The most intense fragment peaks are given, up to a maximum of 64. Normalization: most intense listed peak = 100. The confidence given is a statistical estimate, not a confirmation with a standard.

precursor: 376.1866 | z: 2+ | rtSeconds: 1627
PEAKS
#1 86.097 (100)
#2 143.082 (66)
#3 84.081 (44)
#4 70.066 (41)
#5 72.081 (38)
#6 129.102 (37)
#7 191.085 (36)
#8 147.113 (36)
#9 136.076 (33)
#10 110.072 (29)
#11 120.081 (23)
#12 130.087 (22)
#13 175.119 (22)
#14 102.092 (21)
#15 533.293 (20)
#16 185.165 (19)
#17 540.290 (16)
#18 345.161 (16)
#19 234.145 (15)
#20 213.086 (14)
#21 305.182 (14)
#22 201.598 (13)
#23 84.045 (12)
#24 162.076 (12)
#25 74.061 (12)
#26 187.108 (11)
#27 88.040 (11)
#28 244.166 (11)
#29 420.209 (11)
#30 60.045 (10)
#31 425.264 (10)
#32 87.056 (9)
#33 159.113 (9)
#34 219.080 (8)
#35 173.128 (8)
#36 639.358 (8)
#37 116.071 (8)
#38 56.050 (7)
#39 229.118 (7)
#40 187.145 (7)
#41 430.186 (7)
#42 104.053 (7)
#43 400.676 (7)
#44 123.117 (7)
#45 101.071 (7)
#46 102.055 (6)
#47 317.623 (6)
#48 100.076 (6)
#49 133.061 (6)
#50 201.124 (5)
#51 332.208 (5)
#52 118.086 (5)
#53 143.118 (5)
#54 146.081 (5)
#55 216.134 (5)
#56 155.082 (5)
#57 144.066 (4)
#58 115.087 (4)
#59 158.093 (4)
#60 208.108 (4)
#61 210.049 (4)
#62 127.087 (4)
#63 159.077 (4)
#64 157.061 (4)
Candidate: SMLDASK (confidence 0.98)
Modified residues: none | Backbone bonds with an ion: 5 of 6 | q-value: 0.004 | Protein match: carnitine O-palmitoyltransferase (cpt-1, Q9U2F2) | Position in protein: 618-624 | Species: Caenorhabditis elegans
Fragment assignments: 60.045 -> a1; 84.081 -> immonium K-NH3; 86.097 -> immonium L/I; 88.040 -> immonium D; 104.053 -> immonium M; 129.102 -> y1-H2O; 130.087 -> y1-NH3; 147.113 -> y1; 191.085 -> a2; 216.134 -> y2-H2O; 219.080 -> b2; 234.145 -> y2; 305.182 -> y3; 420.209 -> y4; 533.293 -> y5

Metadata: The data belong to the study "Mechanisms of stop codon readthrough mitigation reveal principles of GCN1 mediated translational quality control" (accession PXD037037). Species in the dataset: Caenorhabditis elegans and Homo sapiens. Cleavage enzyme: trypsin. Fragment spectra were generated by HCD and measured on Q Exactive HF.